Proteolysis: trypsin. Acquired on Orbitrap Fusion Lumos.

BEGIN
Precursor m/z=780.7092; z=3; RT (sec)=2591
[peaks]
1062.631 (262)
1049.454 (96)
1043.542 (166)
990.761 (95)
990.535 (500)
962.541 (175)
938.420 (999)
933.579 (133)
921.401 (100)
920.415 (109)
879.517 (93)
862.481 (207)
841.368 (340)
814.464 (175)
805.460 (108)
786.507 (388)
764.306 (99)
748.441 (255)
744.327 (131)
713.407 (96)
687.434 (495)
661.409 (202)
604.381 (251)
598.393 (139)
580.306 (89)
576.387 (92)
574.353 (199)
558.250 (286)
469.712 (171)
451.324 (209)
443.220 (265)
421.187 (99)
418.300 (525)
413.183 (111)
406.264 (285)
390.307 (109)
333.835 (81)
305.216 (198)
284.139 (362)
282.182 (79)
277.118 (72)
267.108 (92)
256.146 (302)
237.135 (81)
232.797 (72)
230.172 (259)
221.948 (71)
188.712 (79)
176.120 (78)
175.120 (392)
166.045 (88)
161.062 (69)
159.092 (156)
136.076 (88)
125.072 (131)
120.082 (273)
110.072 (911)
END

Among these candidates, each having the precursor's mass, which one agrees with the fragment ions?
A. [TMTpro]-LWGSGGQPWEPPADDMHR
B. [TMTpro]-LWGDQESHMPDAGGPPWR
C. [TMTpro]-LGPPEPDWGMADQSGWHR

Option: A; peptide: [TMTpro]-LWGSGGQPWEPPADDMHR. Count the b and y ions that match: 14 for A, 4 for B and 2 for C.

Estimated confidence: 90%
Ions assigned:
imm. H	110.072
imm. W	159.092
y1	175.120
int PW-CO	256.146
int PW	284.139
whole tag	305.216
a1	390.307
int PWE	413.183
b1	418.300
y7 2+	421.187
y3	443.220
y8 2+	469.712
y4	558.250
a2	576.387
b2	604.381
b3	661.409
b4	748.441
b5	805.460
y7	841.368
b6	862.481
y8-H2O	920.415
y8-NH3	921.401
y8	938.420
a7	962.541
b7	990.535
y9-H2O	1049.454